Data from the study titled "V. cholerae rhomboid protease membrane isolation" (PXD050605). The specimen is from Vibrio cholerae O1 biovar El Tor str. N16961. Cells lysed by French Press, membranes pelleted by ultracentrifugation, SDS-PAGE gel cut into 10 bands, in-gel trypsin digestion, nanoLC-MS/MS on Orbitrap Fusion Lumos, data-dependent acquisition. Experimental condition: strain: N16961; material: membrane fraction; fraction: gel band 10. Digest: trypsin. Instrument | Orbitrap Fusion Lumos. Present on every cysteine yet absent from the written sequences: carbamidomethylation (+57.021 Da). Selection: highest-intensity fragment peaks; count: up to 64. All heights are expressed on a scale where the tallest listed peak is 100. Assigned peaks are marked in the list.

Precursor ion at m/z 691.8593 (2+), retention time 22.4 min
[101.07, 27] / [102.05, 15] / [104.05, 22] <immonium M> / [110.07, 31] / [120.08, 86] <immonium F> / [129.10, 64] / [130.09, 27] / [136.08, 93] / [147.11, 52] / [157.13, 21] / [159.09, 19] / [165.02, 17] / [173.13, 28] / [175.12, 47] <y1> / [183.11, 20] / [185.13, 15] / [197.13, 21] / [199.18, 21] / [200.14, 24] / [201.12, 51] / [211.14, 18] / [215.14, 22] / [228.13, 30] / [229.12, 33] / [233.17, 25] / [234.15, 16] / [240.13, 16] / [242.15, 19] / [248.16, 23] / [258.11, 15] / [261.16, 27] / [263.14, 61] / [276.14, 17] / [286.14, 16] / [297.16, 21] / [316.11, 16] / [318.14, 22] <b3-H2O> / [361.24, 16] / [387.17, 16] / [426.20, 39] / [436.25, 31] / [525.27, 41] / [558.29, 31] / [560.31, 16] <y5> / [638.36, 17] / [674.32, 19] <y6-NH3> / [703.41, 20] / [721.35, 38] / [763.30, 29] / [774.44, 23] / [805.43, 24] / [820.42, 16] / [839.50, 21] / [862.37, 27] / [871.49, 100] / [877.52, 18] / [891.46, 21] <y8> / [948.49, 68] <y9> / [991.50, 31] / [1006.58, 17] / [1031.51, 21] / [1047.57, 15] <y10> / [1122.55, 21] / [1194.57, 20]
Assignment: FSTVGSLMGNLTR 0.90
Modified residues: none
Formula: C59H99N17O19S
Theoretical neutral mass: 1381.7024 Da
Mass error: +1.2 ppm
Bond coverage: 5 of 12
From protein: NADH dehydrogenase (VC_1890, Q9KQV8)
Residues: 371-383
Protein's organism: Vibrio cholerae
Residues the ladder does not order: F1-T3, S6-M8, G9-T12